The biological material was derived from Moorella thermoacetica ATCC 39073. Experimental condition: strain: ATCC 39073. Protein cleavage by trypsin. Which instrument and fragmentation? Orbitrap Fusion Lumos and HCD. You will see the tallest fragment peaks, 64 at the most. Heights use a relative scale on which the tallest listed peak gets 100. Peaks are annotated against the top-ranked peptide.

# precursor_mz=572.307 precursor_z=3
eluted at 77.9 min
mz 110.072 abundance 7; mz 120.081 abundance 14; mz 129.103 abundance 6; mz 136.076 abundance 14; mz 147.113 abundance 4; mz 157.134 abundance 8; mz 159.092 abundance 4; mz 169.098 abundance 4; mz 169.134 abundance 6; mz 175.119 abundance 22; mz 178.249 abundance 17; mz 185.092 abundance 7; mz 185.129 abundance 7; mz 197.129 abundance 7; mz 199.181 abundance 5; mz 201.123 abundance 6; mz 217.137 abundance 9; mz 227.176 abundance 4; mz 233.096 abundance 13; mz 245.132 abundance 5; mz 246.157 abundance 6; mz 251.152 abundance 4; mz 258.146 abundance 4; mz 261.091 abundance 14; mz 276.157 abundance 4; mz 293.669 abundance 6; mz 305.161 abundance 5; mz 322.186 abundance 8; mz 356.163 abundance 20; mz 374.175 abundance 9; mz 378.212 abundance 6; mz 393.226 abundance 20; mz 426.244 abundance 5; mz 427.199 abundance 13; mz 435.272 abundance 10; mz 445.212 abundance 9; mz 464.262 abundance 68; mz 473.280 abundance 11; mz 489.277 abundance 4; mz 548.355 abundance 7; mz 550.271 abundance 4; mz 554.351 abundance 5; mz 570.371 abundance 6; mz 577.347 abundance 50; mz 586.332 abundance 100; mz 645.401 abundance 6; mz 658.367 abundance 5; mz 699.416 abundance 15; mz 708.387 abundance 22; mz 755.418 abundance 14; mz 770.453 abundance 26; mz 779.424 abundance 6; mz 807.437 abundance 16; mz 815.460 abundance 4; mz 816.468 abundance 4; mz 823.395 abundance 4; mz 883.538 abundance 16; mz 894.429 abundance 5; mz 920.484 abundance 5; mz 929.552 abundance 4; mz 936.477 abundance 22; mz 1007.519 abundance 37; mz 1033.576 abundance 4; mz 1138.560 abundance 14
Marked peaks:
464.262 → y(4)
577.347 → y(5)
1007.519 → b(10)
708.387 → y(6)
936.477 → b(9)
175.119 → y(1)
393.226 → y(3)
807.437 → b(8)
1138.560 → b(11)
120.081 → immonium F
435.272 → b(4)
217.137 → int MI-CO
157.134 → int LA-CO
322.186 → y(2)
185.129 → int LA
110.072 → immonium H
548.355 → b(5)
779.424 → y(7)
201.123 → int IS
245.132 → int MI
305.161 → y(2)-NH3
199.181 → a(2)
258.146 → int ISG
251.152 → int HI
227.176 → b(2)
Likeliest peptide: ILAHISGDEAMIAAFR
ID confidence: fairly high, 90%
Mods: none
Observed mass: 1713.899 Da
Order not shown by the fragments: A3-H4, S6-D8
Probable second peptide in the scan: EMLAIPGLGSR [z=2] - b(2) 261.091, b(3) 374.175, b(4) 445.212, y(5) 489.277, y(6) 586.332, y(7) 699.416, y(8) 770.453, y(9) 883.538